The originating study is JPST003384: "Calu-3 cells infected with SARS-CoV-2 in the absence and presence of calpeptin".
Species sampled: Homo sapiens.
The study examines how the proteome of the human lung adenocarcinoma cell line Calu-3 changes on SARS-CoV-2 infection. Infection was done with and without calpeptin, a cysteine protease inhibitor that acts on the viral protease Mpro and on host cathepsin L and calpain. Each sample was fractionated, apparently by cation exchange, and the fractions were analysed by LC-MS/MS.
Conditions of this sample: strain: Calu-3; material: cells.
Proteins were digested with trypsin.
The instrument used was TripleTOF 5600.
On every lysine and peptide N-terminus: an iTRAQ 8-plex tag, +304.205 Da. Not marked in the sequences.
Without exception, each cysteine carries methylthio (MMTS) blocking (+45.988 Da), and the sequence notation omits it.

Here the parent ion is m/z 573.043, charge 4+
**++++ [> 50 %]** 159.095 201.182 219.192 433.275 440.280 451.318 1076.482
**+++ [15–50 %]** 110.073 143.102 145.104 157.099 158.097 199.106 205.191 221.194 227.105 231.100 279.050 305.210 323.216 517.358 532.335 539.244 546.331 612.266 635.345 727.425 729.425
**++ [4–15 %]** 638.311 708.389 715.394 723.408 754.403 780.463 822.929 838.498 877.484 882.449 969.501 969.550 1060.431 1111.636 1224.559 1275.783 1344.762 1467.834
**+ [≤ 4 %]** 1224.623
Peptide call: QVHCEEFIPEFEK (0.90)
Modifications: only the fixed ones | Matched intensity: 28% | Bonds covered: 5 of 12 | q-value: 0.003 | Protein match: Tubulin--tyrosine ligase-like protein 12 (TTLL12, Q14166) | Organism: Homo sapiens | Precursor neutral mass: 2288.143 Da | Residues whose order the peaks leave open: H3-E6, F7-E10, F11-E12
What each peak is: [(110.073, "H immonium"), (305.210, "tag ion"), (433.275, "b1"), (451.318, "y1"), (532.335, "b2"), (727.425, "y3"), (1076.482, "b6")]